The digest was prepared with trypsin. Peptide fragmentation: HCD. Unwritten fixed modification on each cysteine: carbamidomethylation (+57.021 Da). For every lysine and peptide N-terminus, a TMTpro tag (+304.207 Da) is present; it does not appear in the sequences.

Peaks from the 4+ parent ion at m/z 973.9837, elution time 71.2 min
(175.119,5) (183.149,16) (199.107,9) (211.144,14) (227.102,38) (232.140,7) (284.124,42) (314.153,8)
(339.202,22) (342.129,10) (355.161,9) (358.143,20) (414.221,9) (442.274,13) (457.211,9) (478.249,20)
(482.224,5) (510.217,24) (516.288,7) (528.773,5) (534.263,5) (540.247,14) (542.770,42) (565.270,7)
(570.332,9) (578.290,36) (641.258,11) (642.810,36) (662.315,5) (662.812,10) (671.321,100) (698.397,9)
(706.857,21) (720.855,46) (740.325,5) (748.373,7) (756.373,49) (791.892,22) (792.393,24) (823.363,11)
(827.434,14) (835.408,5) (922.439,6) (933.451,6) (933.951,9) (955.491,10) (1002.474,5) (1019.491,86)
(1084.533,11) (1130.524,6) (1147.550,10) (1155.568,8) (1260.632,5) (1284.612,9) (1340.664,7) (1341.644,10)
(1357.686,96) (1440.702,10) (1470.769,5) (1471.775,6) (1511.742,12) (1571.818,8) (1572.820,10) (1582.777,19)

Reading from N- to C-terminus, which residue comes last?
Arginine [R].

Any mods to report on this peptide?
No, there is none to report.

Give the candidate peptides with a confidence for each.
HQQEQEAEGVAAPADPEMVTLPLQPSSTMGQVGR (99%)

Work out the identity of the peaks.
y1+	175.119
int(LP-CO)	183.149
int(PE-CO)	199.107
int(LP)	211.144
int(PE)	227.102
y2+	232.140
int(PAD)	284.124
int(PLQ)	339.202
int(DPE)	342.129
int(APAD)	355.161
int(PEM)	358.143
b4++	414.221
b1+	442.274
int(PEMV)	457.211
b5++	478.249
int(PADPE)	510.217
y5+	516.288
b6++	542.770
y11-H2O++	565.270
b2+	570.332
b7++	578.290
int(PADPEM)	641.258
b8++	642.810
b9-H2O++	662.315
b9-NH3++	662.812
b9++	671.321
b10++	720.855
y7+	748.373
b11++	756.373
b12++	791.892
b12++ 13C	792.393
b4+	827.434
y8+	835.408
y9+	922.439
b15++	933.451
b15++ 13C	933.951
b5+	955.491
y10-NH3+	1002.474
y10+	1019.491
b6+	1084.533
y11-NH3+	1130.524
y11+	1147.550
b7+	1155.568
y12+	1260.632
b8+	1284.612
y13-NH3+	1340.664
b9+	1341.644
y13+	1357.686
b10+	1440.702
y14+	1470.769
y14+ 13C	1471.775
b11+	1511.742
y15+	1571.818
y15+ 13C	1572.820
b12+	1582.777

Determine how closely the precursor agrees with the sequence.
The calculated m/z is 973.9837, so the error is 0.0 ppm.

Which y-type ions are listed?
y1, y2, y5, y7, y8, y9, y10, y11, y12, y13, y14 and y15.

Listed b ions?
b1, b2, b4, b5, b6, b7, b8, b9, b10, b11, b12 and b15.

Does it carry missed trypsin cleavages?
No site was missed.